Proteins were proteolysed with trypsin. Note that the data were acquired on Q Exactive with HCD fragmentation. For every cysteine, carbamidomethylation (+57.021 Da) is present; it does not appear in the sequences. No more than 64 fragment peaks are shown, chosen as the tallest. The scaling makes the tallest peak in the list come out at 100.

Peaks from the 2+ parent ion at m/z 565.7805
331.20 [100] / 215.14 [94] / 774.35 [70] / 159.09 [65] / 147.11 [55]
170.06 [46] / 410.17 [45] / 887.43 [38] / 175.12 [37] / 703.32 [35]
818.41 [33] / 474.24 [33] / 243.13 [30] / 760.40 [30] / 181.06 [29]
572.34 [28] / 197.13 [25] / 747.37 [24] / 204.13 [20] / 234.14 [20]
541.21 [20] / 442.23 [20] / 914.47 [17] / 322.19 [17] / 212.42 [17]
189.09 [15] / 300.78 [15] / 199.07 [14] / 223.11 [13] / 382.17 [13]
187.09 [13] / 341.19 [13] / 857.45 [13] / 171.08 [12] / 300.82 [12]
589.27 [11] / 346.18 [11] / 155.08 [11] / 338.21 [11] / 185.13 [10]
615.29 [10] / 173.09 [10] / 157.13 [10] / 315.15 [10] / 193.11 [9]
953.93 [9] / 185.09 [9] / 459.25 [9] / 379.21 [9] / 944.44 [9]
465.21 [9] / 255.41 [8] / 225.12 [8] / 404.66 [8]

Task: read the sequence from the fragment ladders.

The neutral mass calculated from the precursor m/z 565.7805 and charge 2+ is 1129.546 Da.

From a start of water plus a proton (19.018), the y ions read from the C-terminal end:
y1 147.11: +128.09 = K
y2 234.14: +87.03 = S
y3 331.20: +97.06 = P
y4 459.25: +128.05 = Q
y5 572.34: +113.09 = L/I
y7 760.40: +188.06 = a mass that would fit G + M, or S + T
y8 857.45: +97.05 = P
y9 914.47: +57.02 = G
Spacing between the final y ion and MH+: 216.08 = a mass that would fit D + T, or E + S

The steps fix {216.08}GP{188.06}LQPSK, where a mass stands for residues that they leave open. Mass does not tell L from I, so L stands for either.

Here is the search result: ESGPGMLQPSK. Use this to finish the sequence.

ES accounts for the 216.08 gap (calc. 216.075).
GM accounts for the 188.06 gap (calc. 188.062).
Whole peptide: calculated 1129.544 Da, measured 1129.546.

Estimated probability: 99%
Assigned peaks: 147.11 = y1, 189.09 = a2, 199.07 = b2-H2O, 234.14 = y2, 331.20 = y3, 410.17 = b5-H2O, 442.23 = y4-NH3, 459.25 = y4, 541.21 = b6-H2O, 572.34 = y5, 760.40 = y7, 857.45 = y8, 914.47 = y9